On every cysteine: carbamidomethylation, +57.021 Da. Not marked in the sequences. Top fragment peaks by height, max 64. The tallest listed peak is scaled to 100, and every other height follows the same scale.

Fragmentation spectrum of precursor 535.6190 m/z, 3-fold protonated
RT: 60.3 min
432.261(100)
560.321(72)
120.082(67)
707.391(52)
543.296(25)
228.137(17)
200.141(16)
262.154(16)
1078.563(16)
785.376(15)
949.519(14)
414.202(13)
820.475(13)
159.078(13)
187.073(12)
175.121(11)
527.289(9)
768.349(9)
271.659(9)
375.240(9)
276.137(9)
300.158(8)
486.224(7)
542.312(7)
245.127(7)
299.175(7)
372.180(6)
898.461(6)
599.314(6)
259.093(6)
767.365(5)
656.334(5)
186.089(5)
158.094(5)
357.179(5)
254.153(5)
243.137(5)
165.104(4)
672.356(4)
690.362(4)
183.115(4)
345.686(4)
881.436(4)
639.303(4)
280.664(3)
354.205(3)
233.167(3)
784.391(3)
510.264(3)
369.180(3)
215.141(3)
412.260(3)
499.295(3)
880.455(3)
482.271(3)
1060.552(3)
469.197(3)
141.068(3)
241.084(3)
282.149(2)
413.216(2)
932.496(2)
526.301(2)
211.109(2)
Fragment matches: 175.121 y1 +R | 262.154 y2 +S | 375.240 y3 +I | 432.261 y4 +G | 560.321 y5 +Q | 280.664 y5^2 | 707.391 y6 +F | 820.475 y7 +L | 949.519 y8 +E | 1078.563 y9 +E | 187.073 b2 +N[Deamidated]A | 300.158 b3 +I | 414.202 b4 +N | 527.289 b5 +I | 656.334 b6 +E | 785.376 b7 +E | 898.461 b8 +L | 158.094 y1-NH3 | 245.127 y2-NH3 | 542.312 y5-H2O | 543.296 y5-NH3 | 271.659 y5-H2O^2 | 690.362 y6-NH3 | 345.686 y6-NH3^2 | 932.496 y8-NH3 | 1060.552 y9-H2O | 282.149 b3-H2O | 510.264 b5-NH3 | 639.303 b6-NH3 | 767.365 b7-H2O | 768.349 b7-NH3 | 880.455 b8-H2O | 881.436 b8-NH3 | 159.078 a2 | 499.295 a5 | 186.089 internal QG | 200.141 internal IN-CO | 215.141 internal IE-CO | 228.137 internal IN | 241.084 internal EE-H2O | 243.137 internal IE | 259.093 internal EE | 276.137 internal FQ | 299.175 internal AIN | 357.179 internal NIE | 372.180 internal IEE | 412.260 internal AINI | 486.224 internal NIEE | 120.082 immonium F
Shortlist:
1. N[Deamidated]AINIEELFQGISR, tentative
2. NAIN[Deamidated]IEELFQGISR, tentative
The peaks do not settle the modification site.
From protein: Ras-related protein Rab-31 (RAB31, Q13636)
Residues: 152-165
Taxon: Homo sapiens

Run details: Sample origin: Homo sapiens. Cleavage enzyme: trypsin. Fragmentation type: HCD.